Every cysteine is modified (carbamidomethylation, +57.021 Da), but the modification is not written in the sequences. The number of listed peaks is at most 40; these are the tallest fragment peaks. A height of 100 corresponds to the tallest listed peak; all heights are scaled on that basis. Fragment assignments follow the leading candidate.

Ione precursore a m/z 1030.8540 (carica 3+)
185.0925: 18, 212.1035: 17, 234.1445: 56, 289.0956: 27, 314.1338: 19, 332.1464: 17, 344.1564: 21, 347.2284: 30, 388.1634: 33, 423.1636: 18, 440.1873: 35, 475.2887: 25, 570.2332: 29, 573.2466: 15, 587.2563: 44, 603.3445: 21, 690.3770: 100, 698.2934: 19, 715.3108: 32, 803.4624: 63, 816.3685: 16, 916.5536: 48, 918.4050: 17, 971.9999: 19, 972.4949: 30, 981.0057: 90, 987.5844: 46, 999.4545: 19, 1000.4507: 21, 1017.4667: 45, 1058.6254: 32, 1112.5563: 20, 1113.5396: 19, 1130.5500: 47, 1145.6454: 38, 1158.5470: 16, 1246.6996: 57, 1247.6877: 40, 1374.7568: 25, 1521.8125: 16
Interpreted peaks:
- 234.1445: y2
- 347.2284: y3
- 475.2887: y4
- 603.3445: y5
- 690.3770: y6
- 803.4624: y7
- 916.5536: y8
- 987.5844: y9
- 1058.6254: y10
- 1145.6454: y11
- 1246.6996: y12
- 1374.7568: y13
- 1521.8125: y14
- 981.0057: y19++
- 332.1464: b3
- 918.4050: b8
- 1017.4667: b9
- 1130.5500: b10
- 971.9999: y19-H2O++
- 972.4949: y19-NH3++
- 185.0925: b2-H2O
- 314.1338: b3-H2O
- 999.4545: b9-H2O
- 1000.4507: b9-NH3
- 212.1035: int(PN)
- 289.0956: int(QC)
- 344.1564: int(SQQ)
- 388.1634: int(CQV)
- 440.1873: int(PNGGN)
- 587.2563: int(PNGGNF)
Interpretation: TTELGQCQVIPNGGNFQTSAALLSQQISK
Assignment confidence: 99%
Chemical formula: C131H216N38O46S
Calculated mass: 3089.5452 Da
Backbone bonds with an ion: 17 of 28
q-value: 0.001
Protein: Lipoprotein (SPO0346a, V5UYD5)
Protein positions: 99-127
Stretches of unproven order: T1-E3, L4-Q8, P11-N15, S28-K29

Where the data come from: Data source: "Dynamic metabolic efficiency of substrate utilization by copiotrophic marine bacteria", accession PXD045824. The study's record names Alteromonas macleodii and Ruegeria pomeroyi DSS-3. Proteins were cut into peptides with trypsin. Mass spectrometer: Orbitrap Fusion.